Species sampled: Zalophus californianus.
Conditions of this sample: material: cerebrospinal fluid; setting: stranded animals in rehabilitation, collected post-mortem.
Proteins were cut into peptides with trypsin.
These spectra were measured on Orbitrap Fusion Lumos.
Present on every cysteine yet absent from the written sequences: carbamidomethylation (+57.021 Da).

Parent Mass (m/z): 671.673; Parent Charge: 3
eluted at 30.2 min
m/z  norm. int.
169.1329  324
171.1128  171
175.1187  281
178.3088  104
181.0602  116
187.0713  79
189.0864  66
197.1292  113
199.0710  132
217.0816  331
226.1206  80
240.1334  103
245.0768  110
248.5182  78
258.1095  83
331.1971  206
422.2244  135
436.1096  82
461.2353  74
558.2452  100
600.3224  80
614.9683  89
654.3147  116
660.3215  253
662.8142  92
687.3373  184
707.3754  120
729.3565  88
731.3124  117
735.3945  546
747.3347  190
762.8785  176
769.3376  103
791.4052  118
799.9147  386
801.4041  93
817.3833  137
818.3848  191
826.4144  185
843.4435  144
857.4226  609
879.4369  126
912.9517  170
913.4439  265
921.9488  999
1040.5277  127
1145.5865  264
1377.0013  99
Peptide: AVEDEGAEQKIPEATNRR (probable, 90%)
Mods: none | Calculated monoisotopic mass: 2011.9923 Da | Matched intensity: 55% | Cleavages seen: 6 of 17 | Protein match: Antithrombin-III (SERPINC1, A0A6J2EUB4) | Position in protein: 63-80 | Residues the ladder does not order: A1-V2, G6-I11, P12-R17
Marked peaks: 171.1128 (b2) | 175.1187 (y1) | 187.0713 (int. EG) | 217.0816 (int. ED-CO) | 245.0768 (int. ED) | 258.1095 (int. EQ) | 422.2244 (y7 2+) | 600.3224 (y5-NH3) | 614.9683 (y16 3+) | 729.3565 (y6-NH3) | 735.3945 (y13 2+) | 791.4052 (y14-NH3 2+) | 799.9147 (y14 2+) | 826.4144 (y7-NH3) | 843.4435 (y7) | 857.4226 (y15 2+) | 912.9517 (y16-H2O 2+) | 913.4439 (y16-NH3 2+) | 921.9488 (y16 2+)